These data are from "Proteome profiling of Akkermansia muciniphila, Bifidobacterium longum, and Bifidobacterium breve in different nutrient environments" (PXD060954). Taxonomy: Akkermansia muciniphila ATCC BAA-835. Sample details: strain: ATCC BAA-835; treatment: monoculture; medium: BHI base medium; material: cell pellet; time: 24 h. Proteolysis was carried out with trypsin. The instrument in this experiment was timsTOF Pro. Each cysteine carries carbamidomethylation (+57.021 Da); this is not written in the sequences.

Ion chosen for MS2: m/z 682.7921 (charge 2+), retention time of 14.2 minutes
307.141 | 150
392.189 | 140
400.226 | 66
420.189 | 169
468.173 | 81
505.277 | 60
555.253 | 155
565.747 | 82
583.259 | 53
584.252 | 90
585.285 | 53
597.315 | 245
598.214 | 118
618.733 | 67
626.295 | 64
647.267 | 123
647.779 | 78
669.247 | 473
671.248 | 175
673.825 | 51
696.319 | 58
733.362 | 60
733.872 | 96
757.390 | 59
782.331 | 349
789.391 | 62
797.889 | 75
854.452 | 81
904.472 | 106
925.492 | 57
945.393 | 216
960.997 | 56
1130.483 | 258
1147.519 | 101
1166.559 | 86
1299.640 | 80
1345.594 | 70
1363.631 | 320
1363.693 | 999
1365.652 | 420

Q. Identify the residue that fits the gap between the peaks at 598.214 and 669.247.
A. The spacing of 71.033 matches alanine (A), whose residue mass is 71.037.

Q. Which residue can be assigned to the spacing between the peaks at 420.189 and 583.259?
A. The gap comes to 163.070. The residue that fits is tyrosine (Y), residue mass 163.063.

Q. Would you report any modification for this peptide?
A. Negative.

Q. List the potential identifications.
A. AYGGAYIAMCCK
Estimated confidence: secure, 99%
Competing matches: none close

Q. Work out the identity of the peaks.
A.
y2	307.141
a5	392.189
b5	420.189
a6	555.253
y10^2	565.747
b6	583.259
y4	598.214
y11^2	647.267
y5	669.247
y6	782.331
y7	945.393
y10	1130.483

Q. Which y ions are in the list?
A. y2, y4, y5, y6, y7, y10 and y11.